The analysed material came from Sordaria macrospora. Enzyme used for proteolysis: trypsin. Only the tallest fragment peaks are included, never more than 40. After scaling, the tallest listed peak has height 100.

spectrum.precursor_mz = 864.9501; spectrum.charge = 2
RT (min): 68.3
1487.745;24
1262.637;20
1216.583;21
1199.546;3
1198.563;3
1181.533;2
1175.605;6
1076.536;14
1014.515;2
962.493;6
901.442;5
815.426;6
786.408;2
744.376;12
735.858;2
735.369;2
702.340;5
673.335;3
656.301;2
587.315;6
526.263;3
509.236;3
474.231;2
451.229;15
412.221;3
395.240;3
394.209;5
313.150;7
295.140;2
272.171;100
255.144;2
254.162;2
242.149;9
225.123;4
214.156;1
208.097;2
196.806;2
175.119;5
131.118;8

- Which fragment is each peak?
  m/z 272.171: y2
m/z 1487.745: y13
m/z 1262.637: y11
m/z 1076.536: y9
m/z 744.376: y13^2+
m/z 242.149: b2
m/z 313.150: PQS internal
m/z 1175.605: y10
m/z 962.493: y8
m/z 815.426: y7
m/z 587.315: y5
m/z 175.119: y1
m/z 702.340: y6
m/z 225.123: b2-17
m/z 412.221: PQSV internal
m/z 526.263: PQSVN internal
m/z 295.140: PQS-18 internal
m/z 255.144: y2-17
m/z 474.231: y4
m/z 254.162: y2-18
m/z 735.858: y13-17^2+
m/z 735.369: y13-18^2+
m/z 214.156: a2

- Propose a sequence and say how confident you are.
  1) LQPQSVNFLDISDPR, 0.99

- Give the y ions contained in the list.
  y1, y2, y4, y5, y6, y7, y8, y9, y10, y11 and y13.

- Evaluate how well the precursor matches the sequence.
  m/z (calc) = 864.9494; error = +0.8 ppm.